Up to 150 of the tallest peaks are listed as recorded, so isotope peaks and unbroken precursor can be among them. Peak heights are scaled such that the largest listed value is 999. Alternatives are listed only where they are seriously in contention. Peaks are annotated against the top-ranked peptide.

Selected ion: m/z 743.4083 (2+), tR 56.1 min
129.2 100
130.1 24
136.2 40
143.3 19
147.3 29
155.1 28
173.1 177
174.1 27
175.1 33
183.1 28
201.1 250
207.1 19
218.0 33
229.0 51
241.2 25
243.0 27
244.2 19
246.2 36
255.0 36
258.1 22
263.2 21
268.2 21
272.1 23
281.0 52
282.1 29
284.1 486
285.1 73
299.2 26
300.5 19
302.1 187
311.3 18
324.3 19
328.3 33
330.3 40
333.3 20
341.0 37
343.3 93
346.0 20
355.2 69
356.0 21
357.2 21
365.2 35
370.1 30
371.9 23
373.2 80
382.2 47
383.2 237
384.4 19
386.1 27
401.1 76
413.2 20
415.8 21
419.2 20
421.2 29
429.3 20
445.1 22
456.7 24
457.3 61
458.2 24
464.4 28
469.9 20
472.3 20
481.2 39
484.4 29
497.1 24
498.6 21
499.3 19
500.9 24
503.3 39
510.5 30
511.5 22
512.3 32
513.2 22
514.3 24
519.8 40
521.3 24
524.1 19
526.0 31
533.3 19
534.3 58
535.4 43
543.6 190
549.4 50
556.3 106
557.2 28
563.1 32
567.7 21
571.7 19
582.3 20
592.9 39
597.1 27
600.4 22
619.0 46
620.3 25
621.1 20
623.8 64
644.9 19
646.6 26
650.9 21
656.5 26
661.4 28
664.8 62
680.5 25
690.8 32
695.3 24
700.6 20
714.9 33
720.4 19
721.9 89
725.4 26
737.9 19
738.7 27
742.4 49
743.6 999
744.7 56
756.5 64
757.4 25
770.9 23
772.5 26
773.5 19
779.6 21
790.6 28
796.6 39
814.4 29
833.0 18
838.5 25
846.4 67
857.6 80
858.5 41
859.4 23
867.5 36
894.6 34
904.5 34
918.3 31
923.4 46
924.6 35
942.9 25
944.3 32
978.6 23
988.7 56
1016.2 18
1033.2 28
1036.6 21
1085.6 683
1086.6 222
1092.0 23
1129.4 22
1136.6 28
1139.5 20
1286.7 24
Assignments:
y10: 1085.6
b3-H2O: 284.1
b2: 201.1
b4-H2O: 383.2
y10 isotope: 1086.6
y10^2: 543.6
b3: 302.1
a2: 173.1
y5: 556.3
a4: 373.2
y8: 857.6
b4: 401.1
y7: 756.5
y4: 457.3
y10-H2O^2: 534.3
y9: 988.7
y8 isotope: 858.5
y1: 175.1
b2-H2O: 183.1
y5 isotope: 557.2
y7 isotope: 757.4
y4 isotope: 458.2
y2: 272.1
Rank 1: TVTVPMTTVVANPR
Probability correct: 0.99
Mods: none | Formula: C64H112N18O20S | Monoisotopic mass: 1484.8021 Da | Precursor error: -0.0 ppm | Matched intensity: 40% | Bond coverage: 10 of 13 | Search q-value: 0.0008

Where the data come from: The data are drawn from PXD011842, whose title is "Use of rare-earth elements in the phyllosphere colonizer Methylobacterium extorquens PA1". The sample under study is from Methylorubrum extorquens PA1. Conditions of this sample: strain: PA1; material: bacterial cells. Enzymatic digestion was performed using trypsin. Instrument used: Orbitrap Fusion. Fragmentation used: HCD. Low-resolution MS/MS; allow 0.5 m/z on fragment masses.